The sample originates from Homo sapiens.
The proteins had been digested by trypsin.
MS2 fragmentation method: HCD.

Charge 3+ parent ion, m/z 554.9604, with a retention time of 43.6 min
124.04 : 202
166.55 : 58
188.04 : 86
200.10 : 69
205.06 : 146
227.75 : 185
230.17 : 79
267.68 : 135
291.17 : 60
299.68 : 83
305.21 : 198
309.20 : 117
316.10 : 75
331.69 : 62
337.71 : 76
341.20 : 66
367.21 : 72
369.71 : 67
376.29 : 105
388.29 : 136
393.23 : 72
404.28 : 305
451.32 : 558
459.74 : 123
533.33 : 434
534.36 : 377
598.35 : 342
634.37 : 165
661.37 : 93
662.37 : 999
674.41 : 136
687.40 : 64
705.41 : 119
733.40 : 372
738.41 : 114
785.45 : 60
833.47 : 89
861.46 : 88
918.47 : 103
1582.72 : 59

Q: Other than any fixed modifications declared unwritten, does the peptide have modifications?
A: Yes. On the peptide: a TMTpro tag on the N-terminus, oxidation on M7, oxidation on M8 and a TMTpro tag on K9.

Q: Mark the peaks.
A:
662.37 b3
451.32 y1
533.33 b2
534.36 y2-CH4SO
733.40 b4
598.35 y2
404.28 b1
305.21 whole tag
634.37 a3
205.06 internal-GM(+15.99)
267.68 y2-CH4SO²⁺
705.41 a4
738.41 y4-CH4SO
376.29 a1
833.47 a5
861.46 b5
299.68 y2²⁺
200.10 internal-AQ
291.17 y2-NH3²⁺

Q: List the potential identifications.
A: (+304.21)-VEEAQGM(+15.99)M(+15.99)K(+304.21)
Confidence: 99%

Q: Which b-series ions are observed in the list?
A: b1, b2, b3, b4 and b5.

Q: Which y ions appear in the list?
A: y1 and y2.